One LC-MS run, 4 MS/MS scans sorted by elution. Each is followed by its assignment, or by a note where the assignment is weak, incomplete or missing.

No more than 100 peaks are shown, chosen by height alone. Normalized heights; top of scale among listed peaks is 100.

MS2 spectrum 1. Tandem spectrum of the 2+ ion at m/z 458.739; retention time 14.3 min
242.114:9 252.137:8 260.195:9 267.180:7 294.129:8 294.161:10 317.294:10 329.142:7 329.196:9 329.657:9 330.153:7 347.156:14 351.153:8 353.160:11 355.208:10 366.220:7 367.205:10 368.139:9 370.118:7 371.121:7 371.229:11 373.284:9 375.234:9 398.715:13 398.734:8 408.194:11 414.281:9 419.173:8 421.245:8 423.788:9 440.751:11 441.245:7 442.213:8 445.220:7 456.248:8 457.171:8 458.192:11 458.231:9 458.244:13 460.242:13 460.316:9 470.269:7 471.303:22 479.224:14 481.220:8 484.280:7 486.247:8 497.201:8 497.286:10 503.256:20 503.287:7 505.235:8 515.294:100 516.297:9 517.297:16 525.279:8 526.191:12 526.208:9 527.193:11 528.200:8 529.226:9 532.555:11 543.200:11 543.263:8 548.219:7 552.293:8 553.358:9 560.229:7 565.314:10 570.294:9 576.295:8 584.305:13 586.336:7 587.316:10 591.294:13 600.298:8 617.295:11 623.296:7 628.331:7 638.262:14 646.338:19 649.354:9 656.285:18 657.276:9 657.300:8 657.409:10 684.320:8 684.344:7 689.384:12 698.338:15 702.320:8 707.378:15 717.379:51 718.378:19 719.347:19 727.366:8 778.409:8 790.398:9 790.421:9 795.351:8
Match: [+57.0215]-AAAEEQIK (prob. 0.40); alternatively none of these (prob. 0.60)
Observed mass: 915.463 Da
Fragment ions:
260.195: y2
371.229: y3-NH3
517.297: y4
529.226: b5
628.331: y5-H2O
646.338: y5
657.276: b6
717.379: y6
718.378: y6 M+1

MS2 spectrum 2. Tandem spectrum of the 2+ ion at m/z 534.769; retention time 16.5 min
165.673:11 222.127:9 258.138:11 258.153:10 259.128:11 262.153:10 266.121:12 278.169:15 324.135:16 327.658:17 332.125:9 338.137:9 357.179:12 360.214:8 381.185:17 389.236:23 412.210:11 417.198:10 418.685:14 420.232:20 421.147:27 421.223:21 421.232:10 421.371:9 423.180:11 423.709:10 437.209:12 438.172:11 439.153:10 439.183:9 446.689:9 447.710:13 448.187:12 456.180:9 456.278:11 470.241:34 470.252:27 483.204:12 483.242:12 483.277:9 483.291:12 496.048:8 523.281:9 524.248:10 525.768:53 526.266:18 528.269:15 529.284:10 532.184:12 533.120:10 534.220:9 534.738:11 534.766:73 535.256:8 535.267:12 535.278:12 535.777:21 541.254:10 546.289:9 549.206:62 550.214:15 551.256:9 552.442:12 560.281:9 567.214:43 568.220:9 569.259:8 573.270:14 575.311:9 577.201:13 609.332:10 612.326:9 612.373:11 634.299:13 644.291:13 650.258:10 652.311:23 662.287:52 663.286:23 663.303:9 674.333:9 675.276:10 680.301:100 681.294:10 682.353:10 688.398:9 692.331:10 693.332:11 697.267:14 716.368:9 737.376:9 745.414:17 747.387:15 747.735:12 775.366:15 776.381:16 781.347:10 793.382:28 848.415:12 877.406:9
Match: EH[+57.0215]DQLIEK (prob. 0.55); alternatively none of these (prob. 0.45)
Observed mass: 1067.523 Da
Fragment ions:
259.128: y2-NH3
324.135: b2
357.179: int. DQL
389.236: y3
421.147: b3-H2O
438.172: int. H[+57.0215]DQ
439.153: b3
470.252: y7++
525.768: p-H2O++
526.266: p-H2O++ M+1
549.206: b4-H2O
550.214: b4-H2O M+1
551.256: int. H[+57.0215]DQL
567.214: b4
568.220: b4 M+1
612.373: y5-H2O
652.311: a5
662.287: b5-H2O
663.286: b5-H2O M+1
680.301: b5
745.414: y6
775.366: b6-H2O
793.382: b6

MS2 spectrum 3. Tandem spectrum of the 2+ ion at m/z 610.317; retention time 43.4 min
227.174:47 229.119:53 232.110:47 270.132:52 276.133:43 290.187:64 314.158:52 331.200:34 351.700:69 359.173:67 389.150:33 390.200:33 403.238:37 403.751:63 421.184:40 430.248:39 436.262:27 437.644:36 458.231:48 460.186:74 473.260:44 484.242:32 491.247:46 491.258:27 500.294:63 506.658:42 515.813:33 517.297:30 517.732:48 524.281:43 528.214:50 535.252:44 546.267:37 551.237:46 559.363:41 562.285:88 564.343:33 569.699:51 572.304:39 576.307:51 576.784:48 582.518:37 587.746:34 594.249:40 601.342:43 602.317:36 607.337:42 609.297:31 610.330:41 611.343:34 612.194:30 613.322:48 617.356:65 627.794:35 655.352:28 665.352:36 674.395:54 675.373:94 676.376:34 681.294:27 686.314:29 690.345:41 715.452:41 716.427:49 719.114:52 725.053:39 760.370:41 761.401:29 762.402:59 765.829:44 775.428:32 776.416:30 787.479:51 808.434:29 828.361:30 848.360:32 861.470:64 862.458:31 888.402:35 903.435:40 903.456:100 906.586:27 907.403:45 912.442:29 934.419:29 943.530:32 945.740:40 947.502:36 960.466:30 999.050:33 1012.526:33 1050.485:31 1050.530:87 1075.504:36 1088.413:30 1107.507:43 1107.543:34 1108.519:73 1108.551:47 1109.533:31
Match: TAWVSLATGGEK (prob. 0.90)
Matched intensity: 12% | Observed mass: 1218.619 Da | Specificity: one end was not made by the enzyme
Fragment ions:
359.173: b3
390.200: y4
491.247: y5
524.281: y10++
562.285: y6
675.373: y7
676.376: y7 M+1
762.402: y8
861.470: y9

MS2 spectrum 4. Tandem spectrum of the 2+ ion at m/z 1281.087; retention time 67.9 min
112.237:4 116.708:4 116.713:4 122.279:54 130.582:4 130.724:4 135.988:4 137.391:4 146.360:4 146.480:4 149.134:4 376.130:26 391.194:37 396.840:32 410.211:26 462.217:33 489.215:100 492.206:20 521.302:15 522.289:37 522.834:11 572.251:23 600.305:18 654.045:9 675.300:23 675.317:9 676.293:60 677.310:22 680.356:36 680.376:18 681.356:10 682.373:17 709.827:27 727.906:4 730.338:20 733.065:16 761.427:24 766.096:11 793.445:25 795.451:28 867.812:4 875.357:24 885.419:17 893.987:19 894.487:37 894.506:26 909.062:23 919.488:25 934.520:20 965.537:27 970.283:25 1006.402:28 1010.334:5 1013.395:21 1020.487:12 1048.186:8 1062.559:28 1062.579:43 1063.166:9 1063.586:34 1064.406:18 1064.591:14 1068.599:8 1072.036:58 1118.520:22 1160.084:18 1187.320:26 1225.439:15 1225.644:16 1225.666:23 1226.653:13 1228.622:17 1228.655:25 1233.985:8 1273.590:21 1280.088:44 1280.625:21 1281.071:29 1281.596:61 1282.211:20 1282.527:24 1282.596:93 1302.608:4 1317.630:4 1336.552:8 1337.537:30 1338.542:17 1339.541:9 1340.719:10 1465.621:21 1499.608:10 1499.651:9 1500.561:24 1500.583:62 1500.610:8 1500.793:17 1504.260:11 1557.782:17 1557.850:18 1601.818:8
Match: [+57.0215]-C[+57.0215]SAIWSEDGC[+57.0215]IYPATIASIDFK (prob. 0.75); alternatively none of these (prob. 0.25)
Observed mass: 2560.159 Da
Fragment ions:
376.130: b3
391.194: y3-H2O
489.215: b4
522.289: y4
675.300: b5
680.356: y6
681.356: y6 M+1
793.445: y7
894.487: y8
965.537: y9
1006.402: b8
1062.579: y10
1063.586: y10 M+1
1064.591: y10 M+2
1225.644: y11
1226.653: y11 M+1
1336.552: b11
1499.608: b12

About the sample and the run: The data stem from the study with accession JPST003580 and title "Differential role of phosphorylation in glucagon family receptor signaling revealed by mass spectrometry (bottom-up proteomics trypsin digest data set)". The sample was prepared from Homo sapiens. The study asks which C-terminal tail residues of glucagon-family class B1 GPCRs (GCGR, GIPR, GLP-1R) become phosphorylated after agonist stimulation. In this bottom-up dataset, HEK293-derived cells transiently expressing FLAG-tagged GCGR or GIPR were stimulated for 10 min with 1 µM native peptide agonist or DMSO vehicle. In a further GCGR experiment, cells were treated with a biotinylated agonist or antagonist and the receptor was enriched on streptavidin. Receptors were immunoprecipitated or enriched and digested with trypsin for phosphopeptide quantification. FreeStyle 293-F lysates; anti-FLAG (or streptavidin) enrichment on AssayMap Bravo; reduction, alkylation, trypsin/Lys-C digest; nanoElute C18 80 min gradient on timsTOF Pro, DDA-PASEF and DIA-PASEF; Mascot search and Skyline quantification. Sample details: strain: FreeStyle 293-F; material: cells; treatment: glucagon (1-29); dose: 1 µM; time: 10 min. The peptides result from digestion with trypsin.